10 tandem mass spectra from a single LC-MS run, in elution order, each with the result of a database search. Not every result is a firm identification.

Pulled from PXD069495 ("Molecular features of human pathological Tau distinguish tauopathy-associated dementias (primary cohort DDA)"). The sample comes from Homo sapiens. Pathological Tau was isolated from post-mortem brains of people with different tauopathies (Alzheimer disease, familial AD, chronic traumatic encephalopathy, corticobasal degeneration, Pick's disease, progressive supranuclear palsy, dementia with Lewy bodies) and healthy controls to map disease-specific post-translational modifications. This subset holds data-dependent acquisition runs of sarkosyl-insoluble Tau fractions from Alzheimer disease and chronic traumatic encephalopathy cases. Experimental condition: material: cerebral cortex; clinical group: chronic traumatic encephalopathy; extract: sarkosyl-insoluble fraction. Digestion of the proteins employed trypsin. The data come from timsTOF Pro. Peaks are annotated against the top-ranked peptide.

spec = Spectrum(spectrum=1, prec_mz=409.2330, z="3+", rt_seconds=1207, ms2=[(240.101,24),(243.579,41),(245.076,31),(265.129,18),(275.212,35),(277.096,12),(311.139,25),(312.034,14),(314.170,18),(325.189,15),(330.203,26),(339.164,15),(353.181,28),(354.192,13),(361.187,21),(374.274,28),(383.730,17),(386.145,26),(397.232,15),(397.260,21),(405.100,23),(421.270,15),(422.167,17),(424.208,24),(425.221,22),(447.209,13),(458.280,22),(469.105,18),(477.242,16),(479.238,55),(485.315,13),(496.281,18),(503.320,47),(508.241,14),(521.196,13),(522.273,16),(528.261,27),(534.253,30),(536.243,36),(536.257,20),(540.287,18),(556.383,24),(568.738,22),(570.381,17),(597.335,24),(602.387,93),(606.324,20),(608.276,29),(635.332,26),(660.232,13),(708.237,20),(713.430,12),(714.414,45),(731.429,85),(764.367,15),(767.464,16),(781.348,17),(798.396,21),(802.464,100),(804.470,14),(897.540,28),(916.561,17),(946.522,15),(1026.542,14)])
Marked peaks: y2 = 275.212, b3 = 311.139, internal LAE = 314.170, internal Q[-17.0265]QL = 353.181, y3 = 374.274, y8++ = 458.280, b5-H2O = 477.242, y4-H2O = 485.315, y4 = 503.320, b10++ = 540.287, y5 = 602.387, y6-H2O = 713.430, y6-NH3 = 714.414, y6 = 731.429, y7 = 802.464, y8-H2O = 897.540
Ranking:
1. AQ[-17.0265]QLAEVEVKK (less likely)
2. AQQ[-17.0265]LAEVEVKK (less likely)

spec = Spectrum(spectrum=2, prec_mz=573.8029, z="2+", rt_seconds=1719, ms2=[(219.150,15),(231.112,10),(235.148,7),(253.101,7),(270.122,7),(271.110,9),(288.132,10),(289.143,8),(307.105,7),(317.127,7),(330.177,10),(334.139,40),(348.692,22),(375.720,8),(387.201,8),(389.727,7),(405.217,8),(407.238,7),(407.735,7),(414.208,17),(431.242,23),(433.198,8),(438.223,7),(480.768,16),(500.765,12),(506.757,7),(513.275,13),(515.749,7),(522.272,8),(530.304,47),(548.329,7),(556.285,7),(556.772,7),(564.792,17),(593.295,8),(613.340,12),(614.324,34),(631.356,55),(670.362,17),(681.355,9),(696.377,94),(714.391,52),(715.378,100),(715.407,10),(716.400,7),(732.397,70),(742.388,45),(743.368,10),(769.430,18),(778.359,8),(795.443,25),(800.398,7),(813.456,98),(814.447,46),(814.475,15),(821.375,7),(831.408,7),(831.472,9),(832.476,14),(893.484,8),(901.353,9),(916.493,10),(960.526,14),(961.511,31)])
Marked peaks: -
Ranking: no confident match

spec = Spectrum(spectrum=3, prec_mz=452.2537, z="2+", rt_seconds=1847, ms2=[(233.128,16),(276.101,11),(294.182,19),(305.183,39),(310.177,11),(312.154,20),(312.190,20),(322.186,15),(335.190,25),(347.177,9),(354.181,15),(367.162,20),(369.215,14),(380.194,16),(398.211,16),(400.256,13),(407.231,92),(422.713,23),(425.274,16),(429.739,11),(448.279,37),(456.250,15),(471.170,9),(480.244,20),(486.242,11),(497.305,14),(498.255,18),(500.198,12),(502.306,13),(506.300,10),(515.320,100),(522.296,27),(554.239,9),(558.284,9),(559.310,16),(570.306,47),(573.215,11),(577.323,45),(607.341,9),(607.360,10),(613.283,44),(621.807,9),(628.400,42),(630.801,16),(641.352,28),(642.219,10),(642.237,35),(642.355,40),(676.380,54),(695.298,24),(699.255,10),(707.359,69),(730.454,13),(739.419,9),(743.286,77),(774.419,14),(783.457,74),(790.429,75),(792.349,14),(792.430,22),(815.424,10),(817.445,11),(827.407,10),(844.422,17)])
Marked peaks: b2 = 276.101, y3 = 305.183, y4-H2O = 400.256, b4 = 486.242, y5-H2O = 497.305, y5 = 515.320, y6 = 628.400
Ranking:
1. C[+71.0371]TLPLTGK (about even)

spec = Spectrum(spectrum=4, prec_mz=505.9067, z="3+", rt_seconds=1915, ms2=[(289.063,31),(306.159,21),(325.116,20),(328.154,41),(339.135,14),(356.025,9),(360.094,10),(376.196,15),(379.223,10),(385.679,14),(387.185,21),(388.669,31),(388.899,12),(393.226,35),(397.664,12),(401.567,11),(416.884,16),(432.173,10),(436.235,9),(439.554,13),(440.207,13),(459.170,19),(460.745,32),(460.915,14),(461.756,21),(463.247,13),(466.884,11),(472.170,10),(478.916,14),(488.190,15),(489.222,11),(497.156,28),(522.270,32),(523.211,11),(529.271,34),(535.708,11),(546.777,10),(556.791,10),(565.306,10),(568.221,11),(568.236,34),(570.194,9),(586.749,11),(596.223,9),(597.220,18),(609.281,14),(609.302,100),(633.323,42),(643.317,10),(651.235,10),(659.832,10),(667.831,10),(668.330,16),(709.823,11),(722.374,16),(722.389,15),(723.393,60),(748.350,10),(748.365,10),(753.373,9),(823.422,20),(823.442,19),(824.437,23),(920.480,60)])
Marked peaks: internal C[+47.9847]HA = 360.094, y3-NH3 = 376.196, y3 = 393.226, b7++ = 397.664, b4 = 459.170, y8++ = 460.745, internal C[+47.9847]HAH = 497.156, y4 = 522.270, y9++ = 529.271, b5 = 596.223, y5 = 609.302, y11++ = 633.323, y6 = 722.389, y7 = 823.422, y8 = 920.480
Ranking:
1. VC[+47.9847]HAHPTLSEAFR (highly likely)
Modified residues: trioxidation on C2; Calculated monoisotopic mass: 1514.6936 Da; Share of listed intensity explained: 38%; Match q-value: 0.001; Protein match: Dihydrolipoyl dehydrogenase, mitochondrial (DLD, P09622); Organism: Homo sapiens

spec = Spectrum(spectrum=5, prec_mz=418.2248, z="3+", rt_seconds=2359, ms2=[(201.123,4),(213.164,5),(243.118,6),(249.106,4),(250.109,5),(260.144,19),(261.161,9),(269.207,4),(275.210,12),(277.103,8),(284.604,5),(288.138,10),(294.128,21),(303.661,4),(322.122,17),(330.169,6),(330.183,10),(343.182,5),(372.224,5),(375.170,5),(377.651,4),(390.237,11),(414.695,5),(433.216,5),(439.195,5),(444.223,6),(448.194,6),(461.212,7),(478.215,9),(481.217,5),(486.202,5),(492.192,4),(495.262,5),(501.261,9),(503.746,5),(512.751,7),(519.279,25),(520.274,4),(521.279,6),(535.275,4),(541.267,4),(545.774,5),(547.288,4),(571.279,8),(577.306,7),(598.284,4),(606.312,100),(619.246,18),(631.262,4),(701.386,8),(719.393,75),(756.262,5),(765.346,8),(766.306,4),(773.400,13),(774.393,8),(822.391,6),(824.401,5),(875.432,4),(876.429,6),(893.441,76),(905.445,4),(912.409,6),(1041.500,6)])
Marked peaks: internal LS = 201.123, b2 = 213.164, y4++ = 260.144, internal LF = 261.161, y2 = 275.210, internal C[+71.0371]L = 288.138, internal FC[+71.0371]-CO = 294.128, y5++ = 303.661, internal FC[+71.0371] = 322.122, internal LSE = 330.169, y3-H2O = 372.224, internal C[+71.0371]LS = 375.170, y3 = 390.237, y4-H2O = 501.261, y4 = 519.279, y9++ = 577.306, y5 = 606.312, y6-H2O = 701.386, y6 = 719.393, y7-H2O = 875.432, y7-NH3 = 876.429, y7 = 893.441
Ranking:
1. VLFC[+71.0371]LSEDKK (almost certain)
Modified residues: propionamide on C4; Calculated monoisotopic mass: 1251.6533 Da; Share of listed intensity explained: 63%; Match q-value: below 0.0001; Protein match: Cofilin-1 (CFL1, P23528); Organism: Homo sapiens

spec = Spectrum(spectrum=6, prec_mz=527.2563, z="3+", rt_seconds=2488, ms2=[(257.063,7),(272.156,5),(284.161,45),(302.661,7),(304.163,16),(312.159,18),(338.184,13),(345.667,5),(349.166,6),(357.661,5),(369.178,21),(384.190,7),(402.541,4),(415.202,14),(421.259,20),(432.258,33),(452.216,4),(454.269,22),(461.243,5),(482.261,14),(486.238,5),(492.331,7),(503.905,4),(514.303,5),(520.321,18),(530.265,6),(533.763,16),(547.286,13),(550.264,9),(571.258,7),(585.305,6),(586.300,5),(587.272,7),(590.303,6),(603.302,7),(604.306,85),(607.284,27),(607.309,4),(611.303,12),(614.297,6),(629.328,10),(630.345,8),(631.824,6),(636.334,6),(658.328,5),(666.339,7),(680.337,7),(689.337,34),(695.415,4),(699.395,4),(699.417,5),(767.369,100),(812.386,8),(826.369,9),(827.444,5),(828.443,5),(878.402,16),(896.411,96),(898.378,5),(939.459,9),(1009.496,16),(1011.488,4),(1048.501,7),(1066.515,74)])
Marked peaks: y5++ = 302.661, y2 = 304.163, internal DT[-18.0106]L = 312.159, internal DT[-18.0106]LG = 369.178, y6++ = 384.190, y3 = 432.258, y4-NH3 = 530.265, y9++ = 533.763, y4 = 547.286, b6 = 571.258, y5-H2O = 586.300, y5-NH3 = 587.272, y10++ = 590.303, y5 = 604.306, y11++ = 631.824, b7-H2O = 666.339, y12-H2O++ = 680.337, y12++ = 689.337, y6 = 767.369, y7-H2O = 878.402, y7 = 896.411, y8 = 1009.496, y9-H2O = 1048.501, y9 = 1066.515
Ranking:
1. AMDT[-18.0106]LGIEYGDKER (highly likely)
Modified residues: dehydration on T4; Calculated monoisotopic mass: 1578.7348 Da; Share of listed intensity explained: 62%; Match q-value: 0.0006; Protein match: Guanine nucleotide-binding protein G(o) subunit alpha (GNAO1, P09471); Organism: Homo sapiens

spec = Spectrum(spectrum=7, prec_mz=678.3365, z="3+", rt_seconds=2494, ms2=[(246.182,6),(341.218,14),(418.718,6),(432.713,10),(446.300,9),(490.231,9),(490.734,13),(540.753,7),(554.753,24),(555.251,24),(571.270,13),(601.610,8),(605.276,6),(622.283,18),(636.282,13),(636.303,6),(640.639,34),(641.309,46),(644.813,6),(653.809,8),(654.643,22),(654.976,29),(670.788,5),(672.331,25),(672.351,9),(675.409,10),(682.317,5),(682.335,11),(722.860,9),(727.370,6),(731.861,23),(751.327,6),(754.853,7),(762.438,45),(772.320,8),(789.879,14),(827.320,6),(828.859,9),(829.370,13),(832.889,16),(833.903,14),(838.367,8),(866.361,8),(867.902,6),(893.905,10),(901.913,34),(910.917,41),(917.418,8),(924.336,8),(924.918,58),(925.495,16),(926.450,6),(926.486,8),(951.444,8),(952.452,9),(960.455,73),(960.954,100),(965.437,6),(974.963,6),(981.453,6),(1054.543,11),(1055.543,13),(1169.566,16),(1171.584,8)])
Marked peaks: y2 = 246.182, b9++ = 432.713, y4 = 446.300, b10++ = 490.231, b11++ = 554.753, b11++ M+1 = 555.251, b6 = 571.270, b12++ = 636.282, y18+++ = 640.639, y11-H2O++ = 644.813, y11++ = 653.809, b13-H2O++ = 670.788, precursor-H2O+++ = 672.331, y6 = 675.409, y12++ = 682.335, y13-H2O++ = 722.860, b8 = 727.370, y13++ = 731.861, y7 = 762.438, b16-H2O++ = 828.859, y15++ = 832.889, y16-NH3++ = 867.902, y17-H2O++ = 901.913, y17++ = 910.917, y8 = 925.495, y18-H2O++ = 951.444, y18++ = 960.455, y18++ M+1 = 960.954, y9 = 1054.543, y9 M+1 = 1055.543, y10 = 1169.566
Ranking:
1. IVS[-18.0106]SSDVGHDEYSTQSLVK (about even)
2. IVSS[-18.0106]SDVGHDEYSTQSLVK (about even)
Protein match: Spectrin beta chain, non-erythrocytic 1 (SPTBN1, Q01082); Organism: Homo sapiens

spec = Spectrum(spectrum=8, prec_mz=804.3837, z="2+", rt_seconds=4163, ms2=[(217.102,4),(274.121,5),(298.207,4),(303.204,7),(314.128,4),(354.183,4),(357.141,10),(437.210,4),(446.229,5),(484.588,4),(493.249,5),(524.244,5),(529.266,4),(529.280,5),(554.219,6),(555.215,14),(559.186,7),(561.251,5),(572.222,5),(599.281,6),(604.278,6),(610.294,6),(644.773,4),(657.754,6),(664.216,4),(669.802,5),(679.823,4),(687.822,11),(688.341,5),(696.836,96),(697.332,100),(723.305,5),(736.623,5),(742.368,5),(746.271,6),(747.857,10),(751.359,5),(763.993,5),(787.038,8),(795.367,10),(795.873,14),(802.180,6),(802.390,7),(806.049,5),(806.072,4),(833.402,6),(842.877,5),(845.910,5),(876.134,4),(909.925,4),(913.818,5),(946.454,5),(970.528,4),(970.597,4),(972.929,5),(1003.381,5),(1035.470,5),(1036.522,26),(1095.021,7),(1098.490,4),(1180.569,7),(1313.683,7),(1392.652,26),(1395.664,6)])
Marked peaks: y3 = 303.204, internal PDGS = 357.141, b6-H2O = 554.219, b6-NH3 = 555.215, b6 = 572.222, y12-H2O++ = 687.822, y12++ = 696.836, y12++ M+1 = 697.332, precursor-H2O++ = 795.367, precursor-NH3++ = 795.873, y8 = 1036.522, y10 = 1180.569, y12 = 1392.652
Ranking:
1. NTPDGSPYTWWVGK (less likely)

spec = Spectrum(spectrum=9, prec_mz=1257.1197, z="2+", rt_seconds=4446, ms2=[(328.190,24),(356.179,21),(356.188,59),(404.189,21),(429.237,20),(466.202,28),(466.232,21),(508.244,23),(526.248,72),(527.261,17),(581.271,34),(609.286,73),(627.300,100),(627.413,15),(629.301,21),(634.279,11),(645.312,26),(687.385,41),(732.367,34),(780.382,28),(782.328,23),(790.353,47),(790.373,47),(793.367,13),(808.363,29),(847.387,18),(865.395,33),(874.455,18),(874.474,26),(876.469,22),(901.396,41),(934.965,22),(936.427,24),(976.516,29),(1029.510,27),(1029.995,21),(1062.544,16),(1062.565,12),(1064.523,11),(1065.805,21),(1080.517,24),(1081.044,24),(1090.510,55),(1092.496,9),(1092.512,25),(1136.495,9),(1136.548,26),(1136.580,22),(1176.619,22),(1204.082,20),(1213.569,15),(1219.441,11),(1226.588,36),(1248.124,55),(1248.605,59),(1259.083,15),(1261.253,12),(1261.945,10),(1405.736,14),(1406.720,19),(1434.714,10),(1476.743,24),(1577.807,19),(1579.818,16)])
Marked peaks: a3 = 328.190, b3 = 356.179, b5-H2O = 526.248, b6-H2O = 627.300, b6 = 645.312, a7 = 780.382, b7-H2O = 790.353, b7 = 808.363, b8-H2O = 847.387, b8 = 865.395, y8 = 874.455, y18++ = 934.965, b9 = 936.427, y10 = 1062.544, b11-H2O = 1090.510, y23-H2O++ = 1176.619, precursor-H2O++ = 1248.124, precursor-NH3++ = 1248.605, y13 = 1405.736, y14 = 1476.743, y15 = 1577.807
Ranking:
1. [+27.9949]-DVLTSTYGATAETLSTSTTTHVTK (less likely)
2. DVLTS[+27.9949]TYGATAETLSTSTTTHVTK (less likely)

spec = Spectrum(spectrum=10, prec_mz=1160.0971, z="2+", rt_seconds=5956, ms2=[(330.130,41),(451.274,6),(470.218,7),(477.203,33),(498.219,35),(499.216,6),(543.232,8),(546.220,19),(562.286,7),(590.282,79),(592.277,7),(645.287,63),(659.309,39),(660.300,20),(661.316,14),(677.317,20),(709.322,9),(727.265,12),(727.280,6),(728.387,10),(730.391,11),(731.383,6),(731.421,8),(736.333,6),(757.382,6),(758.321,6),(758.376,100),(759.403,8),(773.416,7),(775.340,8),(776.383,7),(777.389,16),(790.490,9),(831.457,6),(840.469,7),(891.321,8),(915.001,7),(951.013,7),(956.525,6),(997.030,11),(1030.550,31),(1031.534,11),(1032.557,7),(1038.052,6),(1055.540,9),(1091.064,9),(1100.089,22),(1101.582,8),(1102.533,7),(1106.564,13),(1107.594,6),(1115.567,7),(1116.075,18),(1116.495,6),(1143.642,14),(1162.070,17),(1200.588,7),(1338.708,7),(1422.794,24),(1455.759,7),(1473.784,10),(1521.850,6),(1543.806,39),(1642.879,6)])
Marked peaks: b3 = 330.130, b4 = 477.203, a5 = 562.286, b5 = 590.282, b6-H2O = 659.309, b6 = 677.317, y7 = 731.421, b7-H2O = 758.376, b7 = 776.383, y10 = 1030.550, y11 = 1143.642, y14 = 1543.806, y15 = 1642.879
Ranking:
1. DDVFLSVP[+15.9949]C[+71.0371]ILGQNGISDLVK (about even)